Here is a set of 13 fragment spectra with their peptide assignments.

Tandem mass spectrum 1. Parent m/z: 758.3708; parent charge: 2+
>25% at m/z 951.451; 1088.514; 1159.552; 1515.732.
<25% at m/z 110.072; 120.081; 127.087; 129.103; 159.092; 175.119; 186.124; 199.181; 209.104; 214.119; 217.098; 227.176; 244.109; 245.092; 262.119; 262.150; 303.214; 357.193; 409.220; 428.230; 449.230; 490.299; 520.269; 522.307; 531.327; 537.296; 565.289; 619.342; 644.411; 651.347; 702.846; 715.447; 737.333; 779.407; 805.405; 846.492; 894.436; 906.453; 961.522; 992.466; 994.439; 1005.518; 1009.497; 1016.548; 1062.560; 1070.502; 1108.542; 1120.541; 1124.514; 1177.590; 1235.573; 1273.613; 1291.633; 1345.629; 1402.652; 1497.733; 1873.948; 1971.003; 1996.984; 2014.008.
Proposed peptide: LGWAHGDQEIFSR
Conf.: confident, 99%
Molecular formula: C68H98N20O20
Annotated peaks: 110.072 = H immonium; 120.081 = F immonium; 159.092 = W immonium; 175.119 = y1+; 209.104 = internal-AH; 244.109 = internal-GW; 262.150 = y2+; 357.193 = b3+; 409.220 = y3+; 428.230 = b4+; 522.307 = y4+; 537.296 = a5+; 565.289 = b5+; 651.347 = y5+; 737.333 = b7+; 779.407 = y6+; 894.436 = y7+; 951.451 = y8+; 994.439 = b9+; 1070.502 = y9-H2O+; 1088.514 = y9+; 1159.552 = y10+; 1345.629 = y11+; 1402.652 = y12+; 1515.732 = prec+

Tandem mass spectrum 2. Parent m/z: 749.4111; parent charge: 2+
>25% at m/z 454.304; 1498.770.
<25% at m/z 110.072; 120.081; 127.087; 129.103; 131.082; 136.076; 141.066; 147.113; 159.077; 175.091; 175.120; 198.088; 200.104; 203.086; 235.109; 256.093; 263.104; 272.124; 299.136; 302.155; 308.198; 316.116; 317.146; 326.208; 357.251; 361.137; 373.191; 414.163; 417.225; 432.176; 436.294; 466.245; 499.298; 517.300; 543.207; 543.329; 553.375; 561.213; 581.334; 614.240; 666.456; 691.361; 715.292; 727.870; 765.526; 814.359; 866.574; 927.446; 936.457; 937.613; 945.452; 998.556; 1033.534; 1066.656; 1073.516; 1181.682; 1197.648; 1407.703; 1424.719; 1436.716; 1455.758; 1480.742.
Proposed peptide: ASGTDEATVLVPPIK
Conf.: confident, 99%
Molecular formula: C66H112N16O23
Annotated peaks: 129.103 = y1-H2O+; 131.082 = a2+; 141.066 = b2-H2O+; 147.113 = y1+; 159.077 = b2+; 198.088 = b3-H2O+; 299.136 = b4-H2O+; 308.198 = internal-PPI; 316.116 = internal-DEA; 317.146 = b4+; 357.251 = y3+; 361.137 = internal-SGTD; 414.163 = b5-H2O+; 432.176 = b5+; 436.294 = y4-H2O+; 454.304 = y4+; 543.207 = b6-H2O+; 553.375 = y5+; 561.213 = b6+; 614.240 = b7-H2O+; 666.456 = y6+; 715.292 = b8-H2O+; 765.526 = y7+; 814.359 = b9-H2O+; 866.574 = y8+; 927.446 = b10-H2O+; 937.613 = y9+; 945.452 = b10+; 1066.656 = y10+; 1181.682 = y11+

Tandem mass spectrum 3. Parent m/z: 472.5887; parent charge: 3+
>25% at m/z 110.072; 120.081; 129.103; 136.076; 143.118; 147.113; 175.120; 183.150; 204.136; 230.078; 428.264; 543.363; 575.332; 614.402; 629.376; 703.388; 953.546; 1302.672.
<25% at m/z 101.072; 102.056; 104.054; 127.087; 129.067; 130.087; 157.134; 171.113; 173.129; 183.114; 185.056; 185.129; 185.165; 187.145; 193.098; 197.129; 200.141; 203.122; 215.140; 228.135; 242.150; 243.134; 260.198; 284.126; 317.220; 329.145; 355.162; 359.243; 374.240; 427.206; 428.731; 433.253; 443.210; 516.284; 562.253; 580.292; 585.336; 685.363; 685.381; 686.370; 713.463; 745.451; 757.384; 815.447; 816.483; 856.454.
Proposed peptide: LGYEHADVLTLGK
Conf.: confident, 99%
Molecular formula: C64H102N16O20
Protein: Acetyltransferase HWQ14_11580 (HWQ14_11580, A0A7H8UEJ4)
Annotated peaks: 102.056 = E immonium; 110.072 = H immonium; 129.103 = y1-H2O+; 130.087 = y1-NH3+; 136.076 = Y immonium; 143.118 = a2+; 147.113 = y1+; 171.113 = b2+; 204.136 = y2+; 317.220 = y3+; 443.210 = b8++; 745.451 = y7+; 816.483 = y8+; 953.546 = y9+; 1302.672 = y12+

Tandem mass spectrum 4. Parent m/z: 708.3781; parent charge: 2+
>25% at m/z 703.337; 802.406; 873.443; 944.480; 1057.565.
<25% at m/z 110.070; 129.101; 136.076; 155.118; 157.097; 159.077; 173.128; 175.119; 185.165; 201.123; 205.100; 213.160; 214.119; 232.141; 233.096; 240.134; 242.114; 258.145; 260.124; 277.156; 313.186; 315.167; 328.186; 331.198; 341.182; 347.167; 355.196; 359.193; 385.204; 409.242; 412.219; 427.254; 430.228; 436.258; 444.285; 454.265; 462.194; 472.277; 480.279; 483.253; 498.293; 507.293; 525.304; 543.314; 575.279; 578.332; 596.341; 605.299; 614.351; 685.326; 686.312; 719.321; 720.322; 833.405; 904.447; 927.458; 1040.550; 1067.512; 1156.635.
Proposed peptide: TGTVLAAVQLDDGR
Conf.: confident, 99%
Molecular formula: C59H102N18O22
Annotated peaks: 159.077 = b2+; 173.128 = internal-TV-CO; 175.119 = y1+; 185.165 = internal-VL-CO; 201.123 = internal-TV; 213.160 = internal-VL; 232.141 = y2+; 240.134 = internal-GTV-H2O; 242.114 = b3-H2O+; 258.145 = internal-GTV; 260.124 = b3+; 331.198 = a4+; 341.182 = b4-H2O+; 347.167 = y3+; 359.193 = b4+; 444.285 = a5+; 454.265 = b5-H2O+; 462.194 = y4+; 472.277 = b5+; 525.304 = b6-H2O+; 543.314 = b6+; 575.279 = y5+; 596.341 = b7-H2O+; 614.351 = b7+; 685.326 = y6-H2O+; 686.312 = y6-NH3+; 703.337 = y6+; 802.406 = y7+; 873.443 = y8+; 927.458 = y9-NH3+; 944.480 = y9+; 1057.565 = y10+; 1156.635 = y11+

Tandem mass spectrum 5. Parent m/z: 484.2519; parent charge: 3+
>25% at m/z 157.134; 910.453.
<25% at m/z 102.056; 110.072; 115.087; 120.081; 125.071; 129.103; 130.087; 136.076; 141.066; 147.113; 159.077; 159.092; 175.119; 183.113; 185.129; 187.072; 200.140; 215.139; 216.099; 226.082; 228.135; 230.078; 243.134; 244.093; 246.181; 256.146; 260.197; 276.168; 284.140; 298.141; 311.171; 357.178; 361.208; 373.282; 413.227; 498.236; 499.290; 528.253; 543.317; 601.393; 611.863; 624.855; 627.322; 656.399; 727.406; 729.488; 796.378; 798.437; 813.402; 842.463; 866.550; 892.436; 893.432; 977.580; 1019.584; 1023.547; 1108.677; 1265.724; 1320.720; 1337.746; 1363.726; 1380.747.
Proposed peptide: ALENIPWVDHTR
Conf.: confident, 99%
Molecular formula: C65H99N19O19
Annotated peaks: 102.056 = E immonium; 110.072 = H immonium; 157.134 = a2+; 159.092 = W immonium; 175.119 = y1+; 185.129 = b2+; 200.140 = internal-NI-CO; 215.139 = internal-LE-CO; 216.099 = internal-EN-CO; 226.082 = internal-EN-H2O; 228.135 = internal-NI; 243.134 = internal-LE; 244.093 = internal-EN; 256.146 = internal-PW-CO; 276.168 = y2+; 284.140 = internal-PW; 357.178 = internal-LEN; 413.227 = y3+; 498.236 = internal-PWVD; 528.253 = y4+; 627.322 = y5+; 796.378 = y6-NH3+; 813.402 = y6+; 892.436 = y7-H2O+; 893.432 = y7-NH3+; 910.453 = y7+; 1023.547 = y8+

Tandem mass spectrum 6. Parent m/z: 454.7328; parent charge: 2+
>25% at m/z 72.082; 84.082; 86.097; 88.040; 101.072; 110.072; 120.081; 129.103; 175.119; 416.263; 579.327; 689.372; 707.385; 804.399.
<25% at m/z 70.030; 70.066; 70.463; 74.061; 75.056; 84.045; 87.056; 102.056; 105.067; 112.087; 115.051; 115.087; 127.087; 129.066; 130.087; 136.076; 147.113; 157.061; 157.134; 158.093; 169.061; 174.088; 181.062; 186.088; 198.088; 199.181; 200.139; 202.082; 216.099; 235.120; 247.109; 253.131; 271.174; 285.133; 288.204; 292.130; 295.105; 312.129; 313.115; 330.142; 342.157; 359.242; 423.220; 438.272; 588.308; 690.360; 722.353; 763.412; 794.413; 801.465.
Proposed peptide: NSQYGALR
Conf.: confident, 99%
Molecular formula: C38H61N13O13
Annotated peaks: 84.045 = Q-NH3 immonium; 86.097 = L/I immonium; 87.056 = a1+; 101.072 = Q immonium; 112.087 = R-NH3 immonium; 129.066 = internal-GA; 136.076 = Y immonium; 158.093 = y1-NH3+; 174.088 = a2+; 175.119 = y1+; 198.088 = internal-SQ-H2O; 202.082 = b2+; 216.099 = internal-SQ; 271.174 = y2-NH3+; 288.204 = y2+; 292.130 = internal-QY; 312.129 = b3-H2O+; 313.115 = b3-NH3+; 330.142 = b3+; 359.242 = y3+; 416.263 = y4+; 579.327 = y5+; 690.360 = y6-NH3+; 707.385 = y6+; 794.413 = y7+

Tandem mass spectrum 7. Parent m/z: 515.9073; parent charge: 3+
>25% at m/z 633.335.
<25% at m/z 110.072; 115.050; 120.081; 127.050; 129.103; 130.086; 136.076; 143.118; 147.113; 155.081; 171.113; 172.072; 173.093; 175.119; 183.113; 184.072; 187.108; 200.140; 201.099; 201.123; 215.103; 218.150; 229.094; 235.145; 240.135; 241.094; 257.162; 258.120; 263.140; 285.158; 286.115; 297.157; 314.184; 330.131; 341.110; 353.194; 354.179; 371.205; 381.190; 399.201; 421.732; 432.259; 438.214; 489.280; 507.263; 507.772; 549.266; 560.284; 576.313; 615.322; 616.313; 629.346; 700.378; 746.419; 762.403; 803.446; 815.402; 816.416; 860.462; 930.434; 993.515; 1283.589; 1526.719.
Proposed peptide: YVEDNYETKADAK
Conf.: probable, 90%
Molecular formula: C67H100N16O26
Protein: Acetate kinase (ackA, A0A7H8UET2)
Annotated peaks: 129.103 = y1-H2O+; 130.086 = y1-NH3+; 136.076 = Y immonium; 147.113 = y1+; 200.140 = y2-H2O+; 201.123 = y2-NH3+; 218.150 = y2+; 235.145 = a2+; 263.140 = b2+; 762.403 = y7+; 1283.589 = y11+

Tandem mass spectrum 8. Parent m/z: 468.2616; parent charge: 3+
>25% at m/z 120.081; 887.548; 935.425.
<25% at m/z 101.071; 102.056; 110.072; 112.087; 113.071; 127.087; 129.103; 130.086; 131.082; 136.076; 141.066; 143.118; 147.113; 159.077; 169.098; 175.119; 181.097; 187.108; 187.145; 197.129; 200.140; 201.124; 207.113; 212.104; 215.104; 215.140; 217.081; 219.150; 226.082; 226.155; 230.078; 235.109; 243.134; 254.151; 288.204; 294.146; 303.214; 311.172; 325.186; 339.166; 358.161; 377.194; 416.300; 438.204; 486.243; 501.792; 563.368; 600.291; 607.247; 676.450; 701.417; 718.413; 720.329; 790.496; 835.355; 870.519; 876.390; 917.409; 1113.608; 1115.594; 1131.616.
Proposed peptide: GTLEDPNLFIKR
Conf.: confident, 99%
Molecular formula: C63H103N17O19
Protein: Chaperone protein HtpG (htpG, A0AB37VPK7)
Annotated peaks: 102.056 = E immonium; 112.087 = R-NH3 immonium; 120.081 = F immonium; 131.082 = a2+; 141.066 = b2-H2O+; 159.077 = b2+; 175.119 = y1+; 187.145 = internal-TL-CO; 197.129 = internal-TL-H2O; 200.140 = y3-NH3++; 212.104 = internal-PN; 215.140 = internal-TL; 243.134 = internal-LE; 254.151 = b3-H2O+; 303.214 = y2+; 325.186 = internal-PNL; 358.161 = internal-LED; 416.300 = y3+; 501.792 = y8++; 563.368 = y4+; 676.450 = y5+; 790.496 = y6+; 870.519 = y7-NH3+; 887.548 = y7+; 1113.608 = y9-H2O+; 1131.616 = y9+

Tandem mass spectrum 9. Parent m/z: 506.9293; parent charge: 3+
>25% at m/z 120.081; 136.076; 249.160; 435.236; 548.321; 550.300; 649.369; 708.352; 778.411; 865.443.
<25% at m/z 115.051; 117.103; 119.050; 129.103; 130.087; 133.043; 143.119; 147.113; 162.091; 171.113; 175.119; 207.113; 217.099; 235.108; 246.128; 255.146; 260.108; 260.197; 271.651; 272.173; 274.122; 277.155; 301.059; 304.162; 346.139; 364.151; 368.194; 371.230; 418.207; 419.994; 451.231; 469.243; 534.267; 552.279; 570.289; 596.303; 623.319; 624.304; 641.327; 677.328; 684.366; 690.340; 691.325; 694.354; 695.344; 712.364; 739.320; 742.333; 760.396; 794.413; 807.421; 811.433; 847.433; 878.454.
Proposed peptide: TPVGNTAAVC[+57.0215]IYPR
Conf.: confident, 99%
Molecular formula: C66H107N19O20S
Annotated peaks: 133.043 = C(cam) immonium; 136.076 = Y immonium; 171.113 = a2+; 175.119 = y1+; 246.128 = internal-C[+57.0215]I-CO; 249.160 = internal-IY-CO; 255.146 = y2-NH3+; 260.108 = internal-VC[+57.0215]; 272.173 = y2+; 274.122 = internal-C[+57.0215]I; 277.155 = internal-IY; 368.194 = internal-PVGN; 418.207 = y3-NH3+; 435.236 = y3+; 451.231 = b5-H2O+; 469.243 = b5+; 548.321 = y4+; 552.279 = b6-H2O+; 570.289 = b6+; 623.319 = b7-H2O+; 624.304 = b7-NH3+; 641.327 = b7+; 684.366 = a8+; 691.325 = y5-NH3+; 694.354 = b8-H2O+; 695.344 = b8-NH3+; 708.352 = y5+; 712.364 = b8+; 794.413 = b9-NH3+; 807.421 = y6+; 811.433 = b9+; 878.454 = y7+

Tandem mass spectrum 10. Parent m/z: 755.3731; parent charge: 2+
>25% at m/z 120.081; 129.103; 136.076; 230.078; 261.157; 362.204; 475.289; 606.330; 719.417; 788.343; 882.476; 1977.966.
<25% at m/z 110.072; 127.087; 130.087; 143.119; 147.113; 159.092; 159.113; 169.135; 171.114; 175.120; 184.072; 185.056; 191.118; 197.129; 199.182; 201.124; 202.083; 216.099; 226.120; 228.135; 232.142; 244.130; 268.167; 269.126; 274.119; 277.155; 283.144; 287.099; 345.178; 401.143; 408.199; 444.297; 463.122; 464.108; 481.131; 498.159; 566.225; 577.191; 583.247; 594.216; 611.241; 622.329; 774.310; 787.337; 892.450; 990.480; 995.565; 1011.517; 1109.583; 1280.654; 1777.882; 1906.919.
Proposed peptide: NDGNNLYLMLTNK
Conf.: confident, 99%
Molecular formula: C64H104N18O22S
Annotated peaks: 129.103 = y1-H2O+; 130.087 = y1-NH3+; 136.076 = Y immonium; 147.113 = y1+; 202.083 = a2+; 216.099 = internal-TN; 228.135 = internal-NL; 230.078 = b2+; 244.130 = y2-NH3+; 261.157 = y2+; 277.155 = internal-LY; 287.099 = b3+; 345.178 = y3-NH3+; 362.204 = y3+; 401.143 = b4+; 408.199 = internal-YLM; 475.289 = y4+; 498.159 = b5-NH3+; 606.330 = y5+; 611.241 = b6-NH3+; 719.417 = y6+; 774.310 = b7-NH3+; 882.476 = y7+; 995.565 = y8+

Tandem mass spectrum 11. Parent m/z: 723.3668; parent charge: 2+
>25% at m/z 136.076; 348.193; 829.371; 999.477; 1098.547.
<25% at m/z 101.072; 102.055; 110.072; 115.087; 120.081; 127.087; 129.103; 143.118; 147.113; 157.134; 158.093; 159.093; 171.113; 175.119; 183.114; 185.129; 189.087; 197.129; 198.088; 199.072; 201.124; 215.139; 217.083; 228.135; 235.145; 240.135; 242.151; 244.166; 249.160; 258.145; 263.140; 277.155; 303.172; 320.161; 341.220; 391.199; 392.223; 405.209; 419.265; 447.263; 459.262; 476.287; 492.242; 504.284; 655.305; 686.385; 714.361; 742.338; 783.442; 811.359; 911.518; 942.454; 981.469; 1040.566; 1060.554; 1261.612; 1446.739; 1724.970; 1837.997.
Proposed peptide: ALYVGISSYSTER
Conf.: confident, 99%
Molecular formula: C64H100N16O22
Annotated peaks: 102.055 = E immonium; 136.076 = Y immonium; 143.118 = internal-GI-CO; 157.134 = a2+; 158.093 = y1-NH3+; 171.113 = internal-GI; 175.119 = y1+; 183.114 = internal-IS-H2O; 185.129 = b2+; 189.087 = internal-ST; 201.124 = internal-IS; 235.145 = internal-YV-CO; 240.135 = internal-GIS-H2O; 249.160 = internal-LY-CO; 258.145 = internal-GIS; 263.140 = internal-YV; 277.155 = internal-LY; 320.161 = internal-YVG; 348.193 = b3+; 405.209 = y3+; 419.265 = a4+; 447.263 = b4+; 476.287 = a5+; 492.242 = y4+; 504.284 = b5+; 655.305 = y5+; 686.385 = b7-H2O+; 714.361 = prec-H2O++; 742.338 = y6+; 811.359 = y7-H2O+; 829.371 = y7+; 942.454 = y8+; 981.469 = y9-H2O+; 999.477 = y9+; 1098.547 = y10+; 1261.612 = y11+

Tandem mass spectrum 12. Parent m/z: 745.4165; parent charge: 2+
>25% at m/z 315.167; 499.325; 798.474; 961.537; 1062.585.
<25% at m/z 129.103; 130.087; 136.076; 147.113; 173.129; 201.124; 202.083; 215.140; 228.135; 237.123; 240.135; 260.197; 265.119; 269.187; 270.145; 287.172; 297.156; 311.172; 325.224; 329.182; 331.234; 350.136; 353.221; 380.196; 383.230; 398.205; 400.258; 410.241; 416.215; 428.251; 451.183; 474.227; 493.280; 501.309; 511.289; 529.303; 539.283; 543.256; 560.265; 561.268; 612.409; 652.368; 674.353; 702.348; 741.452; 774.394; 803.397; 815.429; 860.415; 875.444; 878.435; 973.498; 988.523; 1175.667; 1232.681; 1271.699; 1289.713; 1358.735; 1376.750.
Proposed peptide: LSGGLTYGEIPAAIK
Conf.: confident, 99%
Molecular formula: C68H112N16O21
Annotated peaks: 129.103 = y1-H2O+; 130.087 = y1-NH3+; 136.076 = Y immonium; 147.113 = y1+; 173.129 = a2+; 201.124 = b2+; 202.083 = internal-SGG; 215.140 = internal-LT; 228.135 = internal-GGL; 237.123 = internal-TY-CO; 240.135 = b3-H2O+; 260.197 = y2+; 265.119 = internal-TY; 287.172 = a4+; 297.156 = b4-H2O+; 315.167 = b4+; 329.182 = internal-GGLT; 331.234 = y3+; 350.136 = internal-YGE; 353.221 = internal-IPAA; 400.258 = a5+; 410.241 = b5-H2O+; 428.251 = b5+; 451.183 = internal-TYGE; 499.325 = y5+; 511.289 = b6-H2O+; 529.303 = b6+; 612.409 = y6+; 674.353 = b7-H2O+; 741.452 = y7+; 798.474 = y8+; 860.415 = b9-H2O+; 878.435 = b9+; 961.537 = y9+; 973.498 = b10-H2O+; 1062.585 = y10+; 1175.667 = y11+; 1232.681 = y12+; 1271.699 = y13-H2O+; 1289.713 = y13+; 1358.735 = y14-H2O+; 1376.750 = y14+

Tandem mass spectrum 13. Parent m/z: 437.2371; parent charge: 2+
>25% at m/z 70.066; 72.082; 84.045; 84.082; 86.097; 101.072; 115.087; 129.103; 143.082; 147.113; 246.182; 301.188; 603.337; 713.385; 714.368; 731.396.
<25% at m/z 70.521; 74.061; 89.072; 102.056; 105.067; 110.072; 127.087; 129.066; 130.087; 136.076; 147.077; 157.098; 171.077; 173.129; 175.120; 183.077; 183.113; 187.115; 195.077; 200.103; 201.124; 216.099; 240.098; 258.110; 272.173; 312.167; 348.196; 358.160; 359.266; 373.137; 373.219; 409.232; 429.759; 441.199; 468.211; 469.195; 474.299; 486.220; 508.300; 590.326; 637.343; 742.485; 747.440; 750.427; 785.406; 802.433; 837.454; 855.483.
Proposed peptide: AAQEDIVK
Conf.: confident, 99%
Molecular formula: C37H64N10O14
Protein: Isoleucine--tRNA ligase (ileS, A0A7H8U9I7)
Annotated peaks: 72.082 = V immonium; 84.045 = E-H2O immonium; 84.082 = K-NH3 immonium; 86.097 = L/I immonium; 101.072 = Q immonium; 102.056 = E immonium; 115.087 = a2+; 129.103 = y1-H2O+; 130.087 = y1-NH3+; 143.082 = b2+; 147.113 = y1+; 200.103 = internal-AQ; 240.098 = internal-QE-H2O; 246.182 = y2+; 258.110 = internal-QE; 358.160 = internal-EDI; 359.266 = y3+; 373.137 = internal-QED; 486.220 = internal-QEDI; 603.337 = y5+; 713.385 = y6-H2O+; 714.368 = y6-NH3+; 731.396 = y6+; 785.406 = y7-NH3+; 802.433 = y7+

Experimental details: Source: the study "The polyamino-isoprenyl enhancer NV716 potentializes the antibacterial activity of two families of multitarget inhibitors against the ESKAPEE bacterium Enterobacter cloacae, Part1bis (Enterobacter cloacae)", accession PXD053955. Species of origin: Enterobacter cloacae. Digest: trypsin. Analysis was carried out on Q Exactive Plus. The software merged each recognised isotope cluster into one peak at charge 1.